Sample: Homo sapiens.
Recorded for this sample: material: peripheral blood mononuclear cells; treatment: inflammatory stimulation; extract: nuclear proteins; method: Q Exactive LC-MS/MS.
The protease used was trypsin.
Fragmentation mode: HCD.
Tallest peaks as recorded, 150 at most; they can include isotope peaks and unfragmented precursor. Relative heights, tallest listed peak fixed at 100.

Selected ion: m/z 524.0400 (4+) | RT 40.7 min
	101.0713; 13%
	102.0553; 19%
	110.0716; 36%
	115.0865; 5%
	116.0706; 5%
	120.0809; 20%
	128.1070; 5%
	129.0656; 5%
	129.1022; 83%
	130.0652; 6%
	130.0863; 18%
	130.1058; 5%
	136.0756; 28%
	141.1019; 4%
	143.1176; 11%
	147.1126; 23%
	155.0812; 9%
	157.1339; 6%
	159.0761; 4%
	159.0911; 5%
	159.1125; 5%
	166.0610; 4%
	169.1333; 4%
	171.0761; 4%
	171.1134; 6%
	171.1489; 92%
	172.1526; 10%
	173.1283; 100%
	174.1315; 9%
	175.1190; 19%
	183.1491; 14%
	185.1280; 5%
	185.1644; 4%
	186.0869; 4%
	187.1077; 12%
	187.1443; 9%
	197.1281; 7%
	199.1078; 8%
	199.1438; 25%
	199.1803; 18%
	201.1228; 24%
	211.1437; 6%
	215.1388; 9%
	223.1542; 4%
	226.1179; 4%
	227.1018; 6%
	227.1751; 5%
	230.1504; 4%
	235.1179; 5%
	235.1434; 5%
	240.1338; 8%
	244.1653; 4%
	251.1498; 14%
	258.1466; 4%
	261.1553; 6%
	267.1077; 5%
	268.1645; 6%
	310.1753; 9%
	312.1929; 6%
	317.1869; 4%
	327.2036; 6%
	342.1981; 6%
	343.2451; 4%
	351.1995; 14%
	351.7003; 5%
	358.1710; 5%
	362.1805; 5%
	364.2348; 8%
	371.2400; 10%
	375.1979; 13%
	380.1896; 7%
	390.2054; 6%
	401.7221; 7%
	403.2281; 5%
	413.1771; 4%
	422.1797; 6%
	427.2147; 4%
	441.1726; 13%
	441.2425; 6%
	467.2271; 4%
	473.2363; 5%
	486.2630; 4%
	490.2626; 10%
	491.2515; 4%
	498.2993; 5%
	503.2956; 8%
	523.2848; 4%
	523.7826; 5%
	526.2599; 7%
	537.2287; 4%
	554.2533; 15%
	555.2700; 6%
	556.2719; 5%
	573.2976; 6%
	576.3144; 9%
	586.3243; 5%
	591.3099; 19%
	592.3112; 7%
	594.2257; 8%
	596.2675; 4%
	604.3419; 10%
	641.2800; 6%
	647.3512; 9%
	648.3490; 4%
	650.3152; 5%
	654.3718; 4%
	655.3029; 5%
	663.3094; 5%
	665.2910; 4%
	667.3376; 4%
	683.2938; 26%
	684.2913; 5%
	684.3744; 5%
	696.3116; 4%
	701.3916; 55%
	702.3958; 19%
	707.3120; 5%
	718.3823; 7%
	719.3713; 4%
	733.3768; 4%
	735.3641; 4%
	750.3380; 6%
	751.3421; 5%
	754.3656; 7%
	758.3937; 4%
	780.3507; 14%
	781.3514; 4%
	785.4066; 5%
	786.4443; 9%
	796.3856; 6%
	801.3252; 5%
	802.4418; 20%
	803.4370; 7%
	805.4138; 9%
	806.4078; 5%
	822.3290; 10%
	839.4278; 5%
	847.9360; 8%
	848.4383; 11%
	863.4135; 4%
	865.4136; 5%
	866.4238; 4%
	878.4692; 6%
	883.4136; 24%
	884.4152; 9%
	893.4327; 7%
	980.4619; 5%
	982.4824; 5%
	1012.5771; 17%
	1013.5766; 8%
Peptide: VVSISSEHLEPITPTKNNK
P(correct): 0.90
Modifications: none | Elemental formula: C91H153N25O31 | Monoisotopic mass: 2092.1164 Da | Cleavages seen: 11 of 18 | Protein: Transcription elongation factor SPT5 (SUPT5H, O00267) | Stretches of unproven order: S3-I4, S5-H8, L9-E10, P11-I12
Ions assigned: y1 +K = 147.1126; y2 +N = 261.1553; y3 +N = 375.1979; y4 +K = 503.2956; y5 +T = 604.3419; y6 +P = 701.3916; y6^2+ = 351.1995; y7 +T = 802.4418; y7^2+ = 401.7221; y9 +PI = 1012.5771; y15^2+ = 847.9360; b2 +VV = 199.1438; b8 = 839.4278; y1-18 = 129.1022; y1-17 = 130.0863; y3-17 = 358.1710; y4-17 = 486.2630; y5-18 = 586.3243; y6-17 = 684.3744; y6-18^2+ = 342.1981; y7-17 = 785.4066; b3-18 = 268.1645; a2 = 171.1489; internal PIT = 312.1929; internal PTK = 327.2036; internal EHL-18 = 362.1805; internal EHL = 380.1896; internal SSEH = 441.1726; internal PTKN = 441.2425; internal SEHL = 467.2271; immonium E = 102.0553; immonium H = 110.0716; y1-18 13C = 130.1058; a2 13C = 172.1526; y6^2+ 13C = 351.7003; y6 13C = 702.3958; y15^2+ 13C = 848.4383; y9 13C = 1013.5766